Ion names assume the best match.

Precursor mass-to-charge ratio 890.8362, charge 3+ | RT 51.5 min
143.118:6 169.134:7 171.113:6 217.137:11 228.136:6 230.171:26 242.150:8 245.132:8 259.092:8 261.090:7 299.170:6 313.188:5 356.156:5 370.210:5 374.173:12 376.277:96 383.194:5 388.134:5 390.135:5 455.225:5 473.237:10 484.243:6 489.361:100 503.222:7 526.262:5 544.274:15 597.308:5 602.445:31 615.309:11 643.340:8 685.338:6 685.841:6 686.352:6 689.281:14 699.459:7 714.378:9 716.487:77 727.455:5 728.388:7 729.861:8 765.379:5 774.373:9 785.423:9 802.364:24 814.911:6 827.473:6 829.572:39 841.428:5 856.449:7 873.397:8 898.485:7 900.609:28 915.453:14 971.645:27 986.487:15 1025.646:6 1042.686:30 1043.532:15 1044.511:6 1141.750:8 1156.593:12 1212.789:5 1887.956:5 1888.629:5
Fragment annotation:
int. GI-CO: 143.12
int. GI: 171.11
a2+: 217.14
int. LN: 228.14
intact tag: 230.17
int. LAG: 242.15
b2+: 245.13
int. EE: 259.09
int. ME: 261.09
int. ALN: 299.17
int. AAVA: 313.19
int. AALN: 370.21
b3+: 374.17
y1+: 376.28
int. EEE: 388.13
int. MEE: 390.14
y2+: 489.36
b4+: 503.22
y3+: 602.45
b6+: 689.28
y4-NH3+: 699.46
y4+: 716.49
a7+: 774.37
b7+: 802.36
y5+: 829.57
y6+: 900.61
b8+: 915.45
y7+: 971.65
b9+: 986.49
y8+: 1042.69
y9+: 1141.75
b11+: 1156.59
y10+: 1212.79
Match: LMEEEGILAGISSGAAVAAALNLLK(tmt) (0.90)
Modifications: a TMT 6/10/11-plex tag on K25; Error: -0.3 ppm; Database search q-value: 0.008; Order taken from the database: L1-M2, E5-G6, G10-I11, S12-A15

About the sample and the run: The digesting enzyme was trypsin. Fragmentation was carried out by HCD.